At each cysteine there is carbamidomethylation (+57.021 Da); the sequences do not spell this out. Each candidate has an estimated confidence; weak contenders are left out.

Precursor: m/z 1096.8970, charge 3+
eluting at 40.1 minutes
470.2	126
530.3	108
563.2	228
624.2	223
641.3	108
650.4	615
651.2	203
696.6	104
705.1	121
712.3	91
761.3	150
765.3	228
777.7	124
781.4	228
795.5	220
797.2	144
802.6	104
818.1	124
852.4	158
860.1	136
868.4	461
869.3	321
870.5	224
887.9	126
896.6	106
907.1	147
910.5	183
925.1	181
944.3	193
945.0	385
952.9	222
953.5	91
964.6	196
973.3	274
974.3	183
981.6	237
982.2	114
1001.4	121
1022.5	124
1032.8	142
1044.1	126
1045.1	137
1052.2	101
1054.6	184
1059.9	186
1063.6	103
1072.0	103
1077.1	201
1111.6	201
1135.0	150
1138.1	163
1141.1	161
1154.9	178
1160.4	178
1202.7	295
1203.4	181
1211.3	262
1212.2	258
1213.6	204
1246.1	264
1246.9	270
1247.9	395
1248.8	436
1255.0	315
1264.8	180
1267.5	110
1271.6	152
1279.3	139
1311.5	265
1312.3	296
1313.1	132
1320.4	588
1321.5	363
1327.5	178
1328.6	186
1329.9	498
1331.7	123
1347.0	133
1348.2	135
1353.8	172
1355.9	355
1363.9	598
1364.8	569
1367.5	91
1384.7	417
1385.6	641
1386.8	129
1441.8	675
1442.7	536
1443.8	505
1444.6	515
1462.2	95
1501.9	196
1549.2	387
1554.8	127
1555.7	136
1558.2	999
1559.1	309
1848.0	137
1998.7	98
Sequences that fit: {"KIETLPIPVIAAVNGFALGGGCELSMSCDIR": "90%"}
Precursor error: -0.7 ppm; Intensity explained: 38%; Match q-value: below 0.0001; Neutral mass: 3287.669 Da; Order not shown by the fragments: K1-I7, P8-A12, V13-A17, G21-E23, C28-I30
Ion assignments: 563.2 = y4, 624.2 = b12++, 650.4 = y5, 651.2 = y5 iso1, 781.4 = y6, 795.5 = b7, 868.4 = y7 or b17++, 944.3 = b19-H2O++, 953.5 = b19++, 981.6 = y8, 1154.9 = b23++, 1211.3 = b24++, 1246.9 = b12, 1247.9 = y24++, 1255.0 = b25++, 1311.5 = b26-H2O++, 1320.4 = b26++, 1327.5 = y11, 1328.6 = y11 iso1, 1363.9 = b27++, 1384.7 = y12, 1441.8 = y13, 1442.7 = y13 iso1, 1554.8 = y14, 1555.7 = y14 iso1, 1558.2 = b30++, 1848.0 = b18

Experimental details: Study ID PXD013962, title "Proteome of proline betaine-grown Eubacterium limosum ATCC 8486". Species sampled: Eubacterium limosum. Proteins were proteolysed with trypsin. Measurements were performed with Orbitrap Fusion as the instrument. MS2 resolution: low (0.5 m/z tolerance).